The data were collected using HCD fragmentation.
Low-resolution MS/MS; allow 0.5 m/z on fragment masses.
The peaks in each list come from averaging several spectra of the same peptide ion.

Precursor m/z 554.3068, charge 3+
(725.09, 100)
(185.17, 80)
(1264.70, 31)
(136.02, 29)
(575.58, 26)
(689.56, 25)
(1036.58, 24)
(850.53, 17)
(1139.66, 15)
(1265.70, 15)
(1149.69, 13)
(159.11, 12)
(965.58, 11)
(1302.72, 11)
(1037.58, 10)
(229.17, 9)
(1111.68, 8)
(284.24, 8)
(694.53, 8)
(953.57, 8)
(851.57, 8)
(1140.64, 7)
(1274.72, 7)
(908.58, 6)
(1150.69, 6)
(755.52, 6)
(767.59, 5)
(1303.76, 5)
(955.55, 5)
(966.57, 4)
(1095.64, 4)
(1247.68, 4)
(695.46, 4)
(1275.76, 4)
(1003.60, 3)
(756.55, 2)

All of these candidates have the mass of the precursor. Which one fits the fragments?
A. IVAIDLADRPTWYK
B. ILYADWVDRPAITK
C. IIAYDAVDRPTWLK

A: IVAIDLADRPTWYK.

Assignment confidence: firm, 99%
Matched peaks: {"136.02": "imm. Y", "159.11": "imm. W", "185.17": "a2", "284.24": "b3", "575.58": "y9 2+", "689.56": "y11 2+", "694.53": "y5", "695.46": "y5 isotope", "725.09": "y12 2+", "850.53": "y6", "851.57": "y6 isotope", "965.58": "y7", "966.57": "y7 isotope", "1036.58": "y8", "1037.58": "y8 isotope", "1149.69": "y9", "1150.69": "y9 isotope", "1247.68": "y10-NH3", "1264.70": "y10", "1265.70": "y10 isotope"}